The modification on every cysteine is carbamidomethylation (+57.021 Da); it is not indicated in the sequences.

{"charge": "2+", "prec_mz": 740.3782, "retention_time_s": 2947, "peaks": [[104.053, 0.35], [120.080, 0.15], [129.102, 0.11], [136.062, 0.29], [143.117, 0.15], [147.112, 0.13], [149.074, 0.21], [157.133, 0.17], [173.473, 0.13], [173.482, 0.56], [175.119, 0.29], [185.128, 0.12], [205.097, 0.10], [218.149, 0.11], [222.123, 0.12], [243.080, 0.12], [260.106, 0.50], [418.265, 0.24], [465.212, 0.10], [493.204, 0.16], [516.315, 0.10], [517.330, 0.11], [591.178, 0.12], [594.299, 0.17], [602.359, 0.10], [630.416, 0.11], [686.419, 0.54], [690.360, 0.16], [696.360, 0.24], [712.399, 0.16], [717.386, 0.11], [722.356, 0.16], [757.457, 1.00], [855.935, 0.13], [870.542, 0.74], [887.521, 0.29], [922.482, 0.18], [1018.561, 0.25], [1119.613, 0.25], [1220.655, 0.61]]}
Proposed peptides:
1. MQTTMEQLVSLAK	99%
PTMs: none; Molecular formula: C62H110N16O21S2; Calculated mass: 1478.7473 Da; Explained intensity: 33%; Bonds covered: 9 of 12; Organism: Alicyclobacillus acidoterrestris
Assigned peaks:
147.112  y1
218.149  y2
418.265  y4
517.330  y5
630.416  y6
887.521  y8
1018.561  y9
1119.613  y10
1220.655  y11
260.106  b2
129.102  y1-18
243.080  b2-17
104.053  Imm-M

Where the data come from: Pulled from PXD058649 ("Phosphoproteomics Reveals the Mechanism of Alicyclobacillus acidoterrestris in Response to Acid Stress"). Sample: Alicyclobacillus acidoterrestris. Experimental condition: material: cells; medium: AAM medium. Proteolysis: trypsin. Instrument: Q Exactive HF (fragmentation by HCD).